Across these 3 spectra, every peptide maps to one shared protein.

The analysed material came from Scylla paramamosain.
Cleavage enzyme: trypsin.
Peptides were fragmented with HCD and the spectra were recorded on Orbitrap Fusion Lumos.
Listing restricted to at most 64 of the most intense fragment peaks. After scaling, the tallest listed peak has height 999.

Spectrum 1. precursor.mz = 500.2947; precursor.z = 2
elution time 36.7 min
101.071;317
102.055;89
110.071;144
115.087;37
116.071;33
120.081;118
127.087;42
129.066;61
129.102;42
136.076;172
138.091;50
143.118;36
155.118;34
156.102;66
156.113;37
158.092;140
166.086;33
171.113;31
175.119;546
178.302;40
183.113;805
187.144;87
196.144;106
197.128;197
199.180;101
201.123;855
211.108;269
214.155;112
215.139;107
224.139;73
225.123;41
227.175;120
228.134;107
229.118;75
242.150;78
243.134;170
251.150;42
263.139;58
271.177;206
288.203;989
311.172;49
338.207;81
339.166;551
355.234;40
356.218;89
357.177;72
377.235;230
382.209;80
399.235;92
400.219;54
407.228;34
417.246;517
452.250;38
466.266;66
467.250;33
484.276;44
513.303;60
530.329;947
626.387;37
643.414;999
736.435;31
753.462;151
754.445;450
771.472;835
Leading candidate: EVQLLEIR - 0.99
What each peak is: 101.071: imm Q; 102.055: a1; 158.092: y1-NH3; 175.119: y1; 199.180: int(LL-CO); 201.123: a2; 211.108: b2-H2O; 214.155: int(QL-CO); 215.139: int(LE-CO); 225.123: int(LE-H2O); 227.175: int(LL); 228.134: int(VQ); 229.118: b2; 242.150: int(QL); 243.134: int(LE); 271.177: y2-NH3; 288.203: y2; 338.207: int(LLE-H2O); 339.166: b3-H2O; 355.234: int(QLL); 356.218: int(LLE); 357.177: b3; 377.235: y6-H2O(2+); 399.235: y3-H2O; 400.219: y3-NH3; 417.246: y3; 452.250: b4-H2O; 484.276: int(QLLE); 513.303: y4-NH3; 530.329: y4; 626.387: y5-NH3; 643.414: y5; 753.462: y6-H2O; 754.445: y6-NH3; 771.472: y6

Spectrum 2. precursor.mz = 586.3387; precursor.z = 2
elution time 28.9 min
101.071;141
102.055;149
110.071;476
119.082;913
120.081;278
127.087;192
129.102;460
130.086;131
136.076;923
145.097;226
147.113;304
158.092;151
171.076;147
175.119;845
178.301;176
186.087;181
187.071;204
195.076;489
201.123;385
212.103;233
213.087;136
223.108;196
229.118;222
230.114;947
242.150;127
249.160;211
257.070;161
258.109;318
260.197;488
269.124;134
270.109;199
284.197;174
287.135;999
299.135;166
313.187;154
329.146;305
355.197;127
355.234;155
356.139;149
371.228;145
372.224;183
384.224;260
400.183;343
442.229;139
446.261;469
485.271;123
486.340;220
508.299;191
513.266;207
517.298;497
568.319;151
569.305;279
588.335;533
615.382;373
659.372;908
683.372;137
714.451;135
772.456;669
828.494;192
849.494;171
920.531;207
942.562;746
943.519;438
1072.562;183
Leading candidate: TQGLIAAAGEIK - 0.99
What each peak is: 101.071: imm Q; 102.055: imm E; 129.102: y1-H2O; 130.086: y1-NH3; 147.113: y1; 212.103: b2-H2O; 213.087: b2-NH3; 230.114: b2; 258.109: int(AGE); 260.197: y2; 269.124: b3-H2O; 270.109: b3-NH3; 284.197: int(GLI); 287.135: b3; 329.146: int(AAGE); 355.234: int(GLIA); 371.228: y3-H2O; 446.261: y4; 517.298: y5; 588.335: y6; 659.372: y7; 772.456: y8; 942.562: y10

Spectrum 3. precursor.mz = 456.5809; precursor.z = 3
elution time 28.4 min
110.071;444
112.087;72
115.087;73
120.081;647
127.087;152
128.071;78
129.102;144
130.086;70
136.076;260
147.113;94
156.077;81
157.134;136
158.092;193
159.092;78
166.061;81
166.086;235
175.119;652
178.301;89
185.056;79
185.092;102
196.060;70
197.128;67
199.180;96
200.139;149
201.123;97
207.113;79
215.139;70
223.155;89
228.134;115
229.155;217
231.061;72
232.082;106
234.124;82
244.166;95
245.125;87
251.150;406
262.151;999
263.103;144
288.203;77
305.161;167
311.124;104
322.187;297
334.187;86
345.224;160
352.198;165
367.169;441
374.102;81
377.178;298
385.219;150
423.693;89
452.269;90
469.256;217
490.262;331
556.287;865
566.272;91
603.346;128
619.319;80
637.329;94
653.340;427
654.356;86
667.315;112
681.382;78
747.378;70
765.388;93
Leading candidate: LHTLGDQLLDSR - 0.99
What each peak is: 110.071: imm H; 112.087: imm R-NH3; 158.092: y1-NH3; 175.119: y1; 223.155: a2; 245.125: y2-NH3; 251.150: b2; 262.151: y2; 334.187: b3-H2O; 352.198: b3; 377.178: y3; 490.262: y4; 603.346: y5; 619.319: b6-H2O; 637.329: b6; 747.378: b7-H2O; 765.388: b7

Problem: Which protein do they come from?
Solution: Laminin subunit beta-1 (O3P69_007682, A0AAW0UY27).